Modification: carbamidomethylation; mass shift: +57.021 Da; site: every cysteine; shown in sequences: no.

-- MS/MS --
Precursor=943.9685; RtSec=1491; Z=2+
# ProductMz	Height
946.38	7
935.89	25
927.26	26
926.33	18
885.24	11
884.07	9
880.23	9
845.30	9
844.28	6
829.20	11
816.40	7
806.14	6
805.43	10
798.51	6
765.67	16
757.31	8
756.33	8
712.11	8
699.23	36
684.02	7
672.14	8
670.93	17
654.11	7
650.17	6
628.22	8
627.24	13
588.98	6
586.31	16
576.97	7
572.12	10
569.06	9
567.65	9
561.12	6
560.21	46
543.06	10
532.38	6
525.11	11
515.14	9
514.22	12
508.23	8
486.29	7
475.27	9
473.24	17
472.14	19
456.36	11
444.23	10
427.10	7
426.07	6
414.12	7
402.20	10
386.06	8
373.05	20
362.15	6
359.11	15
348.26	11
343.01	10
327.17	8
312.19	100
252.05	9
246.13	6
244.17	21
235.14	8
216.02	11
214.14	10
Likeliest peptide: YVNHIEQTTIQPDNSK [90%]
Elemental formula: C81H127N23O29
Calculated mass: 1885.9170 Da
Precursor mass error: +2.9 ppm
Backbone bonds with an ion: 5 of 15
Source protein: Polyketide synthase PksM (pksM, P40872)
Protein positions: 3125-3140
Protein's organism: Bacillus subtilis
Measured neutral mass: 1885.922 Da
Residues the ladder does not order: Y1-H4, Q7-Q11, P12-D13, N14-K16
Assignments: 560.21 -> y5, 359.11 -> b3-H2O, 627.24 -> b5, 514.22 -> b4, 216.02 -> y2-H2O, 348.26 -> y3, 235.14 -> a2, 756.33 -> b6, 486.29 -> a4, 561.12 -> y5 isotope

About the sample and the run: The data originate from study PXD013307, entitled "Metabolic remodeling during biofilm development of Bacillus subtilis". Material from Bacillus subtilis subsp. subtilis NCIB 3610 = ATCC 6051 = DSM 10 was analysed. Time-resolved study of metabolic remodeling during pellicle biofilm development in Bacillus subtilis, combining metabolomics, transcriptomics and proteomics. Biofilm cells were sampled at time points from 8 to 32 hours of growth; these runs are proteomic analyses of late biofilm time points. Experimental condition: strain: NCIB 3610; material: pellicle biofilm cells; time: 32 h. Protein cleavage by trypsin. Fragmentation used: HCD. Fragment tolerance: 0.5 m/z.